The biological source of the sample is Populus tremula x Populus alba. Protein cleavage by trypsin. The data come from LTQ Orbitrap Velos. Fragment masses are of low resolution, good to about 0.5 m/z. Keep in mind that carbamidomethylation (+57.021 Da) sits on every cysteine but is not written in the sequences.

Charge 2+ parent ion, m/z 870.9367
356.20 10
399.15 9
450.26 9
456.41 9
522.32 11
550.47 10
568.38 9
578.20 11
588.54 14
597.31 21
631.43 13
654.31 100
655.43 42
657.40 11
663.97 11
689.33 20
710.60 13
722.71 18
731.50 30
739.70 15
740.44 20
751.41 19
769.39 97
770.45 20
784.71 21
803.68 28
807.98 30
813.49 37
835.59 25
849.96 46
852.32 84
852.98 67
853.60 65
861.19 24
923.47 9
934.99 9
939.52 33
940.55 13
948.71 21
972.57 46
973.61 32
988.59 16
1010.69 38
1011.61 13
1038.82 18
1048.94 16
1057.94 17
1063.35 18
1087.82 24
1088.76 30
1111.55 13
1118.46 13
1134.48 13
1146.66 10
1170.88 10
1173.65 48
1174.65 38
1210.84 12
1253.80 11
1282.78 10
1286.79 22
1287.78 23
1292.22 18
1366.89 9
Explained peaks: 450.26 (y3 +CDR) | 597.31 (y4 +F) | 654.31 (y5 +G) | 769.39 (y6 +N[+0.9840]) | 939.52 (y8 +AV) | 1010.69 (y9 +A) | 1173.65 (y10 +Y) | 1286.79 (y11 +I) | 356.20 (b3 +EIL) | 568.38 (b5 +VI) | 731.50 (b6 +Y) | 972.57 (b9 +AAV) | 1087.82 (b10 +N[+0.9840]) | 751.41 (y6-H2O) | 550.47 (b5-H2O) | 655.43 (y5 13C) | 770.45 (y6 13C) | 940.55 (y8 13C) | 973.61 (b9 13C) | 1011.61 (y9 13C) | 1174.65 (y10 13C)
Best hit: EILVIYAAVN[+0.9840]GFCDR [0.99]
Modified residues: deamidation on N10
Molecular formula: C78H121N19O24S
Theoretical neutral mass: 1739.8553 Da
Precursor mass error: +2.1 ppm
Intensity explained: 43%
Bond coverage: 9 of 14
Precursor neutral mass: 1739.859 Da